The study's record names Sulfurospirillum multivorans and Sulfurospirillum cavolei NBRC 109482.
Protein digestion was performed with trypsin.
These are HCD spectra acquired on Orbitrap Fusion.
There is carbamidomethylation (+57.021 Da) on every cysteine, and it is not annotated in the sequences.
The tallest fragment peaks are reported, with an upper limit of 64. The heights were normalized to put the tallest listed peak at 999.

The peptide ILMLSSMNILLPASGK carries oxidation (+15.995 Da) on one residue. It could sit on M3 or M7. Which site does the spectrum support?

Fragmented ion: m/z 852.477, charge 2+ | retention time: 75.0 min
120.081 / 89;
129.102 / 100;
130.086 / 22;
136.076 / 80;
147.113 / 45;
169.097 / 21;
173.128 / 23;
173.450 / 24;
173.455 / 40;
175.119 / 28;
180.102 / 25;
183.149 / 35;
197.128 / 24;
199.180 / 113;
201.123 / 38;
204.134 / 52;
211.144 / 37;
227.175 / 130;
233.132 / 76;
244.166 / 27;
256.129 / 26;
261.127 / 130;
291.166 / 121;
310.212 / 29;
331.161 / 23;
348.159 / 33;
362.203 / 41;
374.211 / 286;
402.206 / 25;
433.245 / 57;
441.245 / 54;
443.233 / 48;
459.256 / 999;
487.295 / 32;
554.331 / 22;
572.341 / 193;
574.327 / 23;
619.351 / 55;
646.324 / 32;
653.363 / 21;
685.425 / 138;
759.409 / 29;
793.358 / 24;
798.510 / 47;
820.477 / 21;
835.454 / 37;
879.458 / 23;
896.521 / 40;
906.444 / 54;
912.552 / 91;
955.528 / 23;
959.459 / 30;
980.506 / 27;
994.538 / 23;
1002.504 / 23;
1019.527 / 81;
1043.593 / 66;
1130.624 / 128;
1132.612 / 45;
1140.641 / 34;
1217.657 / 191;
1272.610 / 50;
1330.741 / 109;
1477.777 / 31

Putting the modification on M3 matches b3 at 374.211, y11 at 1130.624 and y12 at 1217.657; putting it on M7 does not. The modified site is M3, giving ILM(+15.99)LSSMNILLPASGK.

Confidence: near certain
Assigned peaks: 459.256 (y5) | 374.211 (b3) | 572.341 (y6) | 1217.657 (y12) | 685.425 (y7) | 227.175 (b2) | 261.127 (LM(+15.99) internal) | 1130.624 (y11) | 291.166 (y3) | 199.180 (a2) | 1330.741 (y13) | 129.102 (y1-H2O) | 912.552 (y9) | 1019.527 (b9) | 233.132 (LM(+15.99)-CO internal) | 1043.593 (y10) | 906.444 (b8) | 441.245 (y5-H2O) | 204.134 (y2) | 798.510 (y8) | 1132.612 (b10) | 147.113 (y1) | 362.203 (y4) | 201.123 (LS internal) | 211.144 (LP internal) | 183.149 (LP-CO internal) | 348.159 (M(+15.99)LS internal) | 487.295 (b4) | 1477.777 (y14) | 310.212 (b3-CH4SO) | 256.129 (PAS internal) | 173.128 (LS-CO internal) | 1002.504 (b9-NH3) | 574.327 (b5) | 955.528 (b9-CH4SO) | 130.086 (y1-NH3) | 554.331 (y6-H2O) | 169.097 (PA internal) | 820.477 (p-CH4SO^2)